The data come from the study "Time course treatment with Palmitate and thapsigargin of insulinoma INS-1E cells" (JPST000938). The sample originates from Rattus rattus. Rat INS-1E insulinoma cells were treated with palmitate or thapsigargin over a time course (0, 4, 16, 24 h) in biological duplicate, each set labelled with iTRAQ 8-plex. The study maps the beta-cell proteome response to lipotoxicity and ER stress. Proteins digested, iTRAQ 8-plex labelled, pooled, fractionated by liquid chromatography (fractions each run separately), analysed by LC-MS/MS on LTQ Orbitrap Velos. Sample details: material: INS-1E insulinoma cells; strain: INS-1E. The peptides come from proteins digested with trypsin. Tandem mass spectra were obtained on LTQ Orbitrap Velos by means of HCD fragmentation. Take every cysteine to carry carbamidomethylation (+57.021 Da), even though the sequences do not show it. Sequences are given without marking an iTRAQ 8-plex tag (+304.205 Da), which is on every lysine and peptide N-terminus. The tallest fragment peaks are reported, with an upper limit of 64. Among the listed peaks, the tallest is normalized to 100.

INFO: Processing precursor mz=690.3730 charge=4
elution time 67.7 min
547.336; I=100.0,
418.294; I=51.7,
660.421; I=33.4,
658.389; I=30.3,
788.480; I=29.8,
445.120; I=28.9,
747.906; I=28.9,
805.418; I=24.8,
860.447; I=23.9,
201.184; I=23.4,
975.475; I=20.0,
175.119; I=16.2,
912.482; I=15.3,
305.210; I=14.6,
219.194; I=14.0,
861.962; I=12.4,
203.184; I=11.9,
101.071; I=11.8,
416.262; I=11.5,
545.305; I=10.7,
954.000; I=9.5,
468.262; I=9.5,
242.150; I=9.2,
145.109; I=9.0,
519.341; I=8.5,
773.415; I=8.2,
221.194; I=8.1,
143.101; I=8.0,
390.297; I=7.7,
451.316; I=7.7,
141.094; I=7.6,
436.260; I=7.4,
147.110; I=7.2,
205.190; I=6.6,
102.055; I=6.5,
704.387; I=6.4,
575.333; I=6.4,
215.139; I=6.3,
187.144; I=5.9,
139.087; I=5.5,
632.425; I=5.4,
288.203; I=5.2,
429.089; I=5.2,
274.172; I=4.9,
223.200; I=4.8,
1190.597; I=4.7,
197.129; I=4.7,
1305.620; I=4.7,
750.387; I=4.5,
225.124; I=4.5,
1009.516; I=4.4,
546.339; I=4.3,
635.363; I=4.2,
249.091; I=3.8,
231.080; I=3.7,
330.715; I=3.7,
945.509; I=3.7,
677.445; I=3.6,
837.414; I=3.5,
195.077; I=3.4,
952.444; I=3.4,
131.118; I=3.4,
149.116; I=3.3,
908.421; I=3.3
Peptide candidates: {"IELQM[Oxidation]TLDSKDSDIEQLR": 0.99}
Chemical formula: C103[13C]14H200N30[15N]2O41S
Precursor mass error: -1.8 ppm
Explained intensity: 69%
Bond coverage: 17 of 17
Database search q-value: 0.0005
Precursor neutral mass: 2757.463 Da
Stretches of unproven order: none
Annotated peaks: 175.119: y1; 288.203: y2; 416.262: y3; 545.305: y4; 658.389: y5; 773.415: y6; 860.447: y7; 975.475: y8; 704.387: y9^2+; 747.906: y10^2+; 805.418: y11^2+; 861.962: y12^2+; 912.482: y13^2+; 418.294: b1; 547.336: b2; 660.421: b3; 788.480: b4; 390.297: a1; 519.341: a2; 632.425: a3; 187.144: internal-TL-28; 197.129: internal-TL-18; 215.139: internal-TL; 231.080: internal-M[Oxidation]T-18; 242.150: internal-LQ; 249.091: internal-M[Oxidation]T; 635.363: internal-DSK; 750.387: internal-DSKD; 101.071: imm Q; 102.055: imm E; 305.210: cleaved tag